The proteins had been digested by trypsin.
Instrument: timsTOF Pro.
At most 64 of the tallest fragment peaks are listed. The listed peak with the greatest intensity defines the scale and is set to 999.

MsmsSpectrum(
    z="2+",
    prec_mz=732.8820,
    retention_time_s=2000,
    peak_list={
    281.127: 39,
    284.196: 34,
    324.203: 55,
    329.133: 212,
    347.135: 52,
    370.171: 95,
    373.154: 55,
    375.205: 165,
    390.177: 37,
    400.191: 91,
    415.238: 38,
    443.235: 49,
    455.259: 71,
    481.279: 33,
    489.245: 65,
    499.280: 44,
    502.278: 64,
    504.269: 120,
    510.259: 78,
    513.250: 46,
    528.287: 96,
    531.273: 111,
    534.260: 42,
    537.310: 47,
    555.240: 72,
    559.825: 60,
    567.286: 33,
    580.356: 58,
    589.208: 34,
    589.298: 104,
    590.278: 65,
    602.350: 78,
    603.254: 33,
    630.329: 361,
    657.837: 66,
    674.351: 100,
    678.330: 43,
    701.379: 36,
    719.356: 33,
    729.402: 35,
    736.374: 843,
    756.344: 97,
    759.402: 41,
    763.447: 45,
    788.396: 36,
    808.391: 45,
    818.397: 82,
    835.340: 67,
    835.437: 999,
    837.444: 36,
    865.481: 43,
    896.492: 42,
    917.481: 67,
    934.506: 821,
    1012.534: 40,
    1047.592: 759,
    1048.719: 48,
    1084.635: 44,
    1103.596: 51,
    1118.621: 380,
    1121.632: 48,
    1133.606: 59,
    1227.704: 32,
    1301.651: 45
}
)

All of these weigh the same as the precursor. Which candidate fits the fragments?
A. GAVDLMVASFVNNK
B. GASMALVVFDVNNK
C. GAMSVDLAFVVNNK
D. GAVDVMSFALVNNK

B. Matches among the b and y ions: 1 for A, 11 for B, 4 for C and 1 for D.

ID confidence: 0.99
Assignments:
| m/z | ion |
|---|---|
| 329.133 | b4-H2O |
| 347.135 | b4 |
| 375.205 | y3 |
| 415.238 | internal MALV |
| 513.250 | b6-H2O |
| 531.273 | b6 |
| 559.825 | y10^2+ |
| 589.298 | y5 |
| 630.329 | b7 |
| 729.402 | b8 |
| 736.374 | y6 |
| 818.397 | y7-NH3 |
| 835.437 | y7 |
| 917.481 | y8-NH3 |
| 934.506 | y8 |
| 1047.592 | y9 |
| 1118.621 | y10 |
| 1301.651 | b13-NH3 |